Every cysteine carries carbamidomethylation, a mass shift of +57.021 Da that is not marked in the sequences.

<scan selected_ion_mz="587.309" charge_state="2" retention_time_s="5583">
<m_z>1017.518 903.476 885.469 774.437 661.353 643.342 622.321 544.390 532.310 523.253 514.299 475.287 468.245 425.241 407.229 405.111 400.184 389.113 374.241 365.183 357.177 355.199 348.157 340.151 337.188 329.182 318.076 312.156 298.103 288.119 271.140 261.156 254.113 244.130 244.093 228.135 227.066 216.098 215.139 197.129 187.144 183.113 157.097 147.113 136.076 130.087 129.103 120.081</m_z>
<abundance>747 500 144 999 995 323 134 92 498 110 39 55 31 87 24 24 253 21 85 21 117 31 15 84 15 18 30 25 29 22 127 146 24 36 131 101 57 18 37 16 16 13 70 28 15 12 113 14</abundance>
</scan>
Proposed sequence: [Carbamyl]-LNEIEGTLNK
Reliability: 80%
Annotated peaks: 129.10 [a(1)] | 130.09 [y(1)-NH3] | 147.11 [y(1)] | 157.10 [b(1)] | 187.14 [int. TL-CO] | 197.13 [int. TL-H2O] | 215.14 [int. TL] | 216.10 [int. NE-CO] | 228.14 [int. LN] | 244.09 [int. NE] | 244.13 [y(2)-NH3] | 254.11 [b(2)-NH3] | 261.16 [y(2)] | 271.14 [b(2)] | 288.12 [int. EGT] | 329.18 [int. TLN] | 357.18 [int. NEI] | 374.24 [y(3)] | 400.18 [b(3)] | 475.29 [y(4)] | 514.30 [y(5)-H2O] | 532.31 [y(5)] | 643.34 [y(6)-H2O] | 661.35 [y(6)] | 774.44 [y(7)] | 885.47 [y(8)-H2O] | 903.48 [y(8)] | 1017.52 [y(9)]

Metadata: Organism(s): Homo sapiens. The study asks whether the tumor extracellular matrix directly educates tumor-associated macrophage phenotypes in ovarian cancer omental metastasis. Patient metastatic tissues were decellularized, and their ECM composition was profiled by ECM-focused proteomics; these profiles were grouped into ECM composition groups and related to disease score and immune cell counts. Monocytes were then cultured on the decellularized tissues. Digestion protease: trypsin. Note that the instrument was Q Exactive.